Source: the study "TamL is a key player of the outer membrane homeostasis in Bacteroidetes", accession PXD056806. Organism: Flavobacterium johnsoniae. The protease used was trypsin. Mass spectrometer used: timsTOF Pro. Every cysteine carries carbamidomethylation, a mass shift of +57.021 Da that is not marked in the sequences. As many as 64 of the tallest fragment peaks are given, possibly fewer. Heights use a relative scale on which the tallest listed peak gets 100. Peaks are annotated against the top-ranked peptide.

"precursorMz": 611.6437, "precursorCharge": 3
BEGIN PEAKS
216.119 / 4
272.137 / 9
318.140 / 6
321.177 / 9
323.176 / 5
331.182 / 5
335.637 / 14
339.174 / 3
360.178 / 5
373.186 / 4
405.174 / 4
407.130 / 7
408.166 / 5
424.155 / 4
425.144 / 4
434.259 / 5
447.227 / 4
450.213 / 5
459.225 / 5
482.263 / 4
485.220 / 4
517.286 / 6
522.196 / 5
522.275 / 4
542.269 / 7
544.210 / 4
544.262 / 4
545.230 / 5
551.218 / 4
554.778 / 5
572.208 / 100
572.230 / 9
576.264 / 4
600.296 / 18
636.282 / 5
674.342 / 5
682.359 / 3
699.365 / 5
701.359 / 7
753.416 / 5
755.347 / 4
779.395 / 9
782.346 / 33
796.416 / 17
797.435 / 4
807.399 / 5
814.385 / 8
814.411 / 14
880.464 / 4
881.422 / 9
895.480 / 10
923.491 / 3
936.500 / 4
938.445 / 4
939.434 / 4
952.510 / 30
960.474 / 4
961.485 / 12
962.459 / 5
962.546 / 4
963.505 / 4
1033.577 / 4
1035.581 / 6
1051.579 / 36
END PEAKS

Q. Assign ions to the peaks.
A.
y3 +SSK: 321.177
y4 +L: 434.259
y7 +NTF: 796.416
y8 +V: 895.480
y9 +G: 952.510
y10 +V: 1051.579
b4: 425.144
b5 +F: 572.208
b7 +PI: 782.346
b8 +V: 881.422
b9 +G: 938.445
y7-NH3: 779.395
y10-H2O: 1033.577
y10-H2O(2+): 517.286
y14-H2O(2+): 753.416
b4-H2O: 407.130

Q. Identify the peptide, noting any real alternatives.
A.
* HN(+0.98)GDFPIVGVNTFLSSK (0.95)

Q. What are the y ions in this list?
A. y3, y4, y7, y8, y9 and y10.